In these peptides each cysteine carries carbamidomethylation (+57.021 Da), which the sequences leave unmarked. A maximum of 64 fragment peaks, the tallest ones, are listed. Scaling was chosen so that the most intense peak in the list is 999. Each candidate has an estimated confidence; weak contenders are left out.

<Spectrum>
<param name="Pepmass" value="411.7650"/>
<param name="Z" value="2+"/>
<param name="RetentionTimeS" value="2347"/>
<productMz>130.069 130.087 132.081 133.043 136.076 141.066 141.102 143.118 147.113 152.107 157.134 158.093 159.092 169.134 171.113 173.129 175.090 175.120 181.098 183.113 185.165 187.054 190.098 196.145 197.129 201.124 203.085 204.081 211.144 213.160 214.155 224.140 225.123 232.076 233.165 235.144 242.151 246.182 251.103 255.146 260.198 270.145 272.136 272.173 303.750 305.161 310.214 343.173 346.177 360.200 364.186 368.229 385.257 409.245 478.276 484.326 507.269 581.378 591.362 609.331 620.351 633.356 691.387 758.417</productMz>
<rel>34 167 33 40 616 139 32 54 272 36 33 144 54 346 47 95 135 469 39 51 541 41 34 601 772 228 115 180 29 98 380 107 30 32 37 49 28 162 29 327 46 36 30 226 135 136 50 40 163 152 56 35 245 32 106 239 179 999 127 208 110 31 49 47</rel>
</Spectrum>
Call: QLPVLPR (80%) / QLVHVVK (15%)
Peak annotations, assuming the first: 158.09 y1-NH3, 175.12 y1, 214.16 a2, 224.14 b2-H2O, 225.12 b2-NH3, 242.15 b2, 255.15 y2-NH3, 272.17 y2, 310.21 LPV internal, 368.23 y3-NH3, 385.26 y3, 484.33 y4, 581.38 y5
Probable second peptide in the scan: MALFAGGR (2+), giving 203.09 b2, 360.20 y4, 507.27 y5, 620.35 y6, 691.39 y7

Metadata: The sample was prepared from Equus caballus. Recorded for this sample: material: dental pulp of cheek tooth; extract: guanidine hydrochloride extract. Peptides were generated by digestion with trypsin. Mass spectrometer: Q Exactive HF.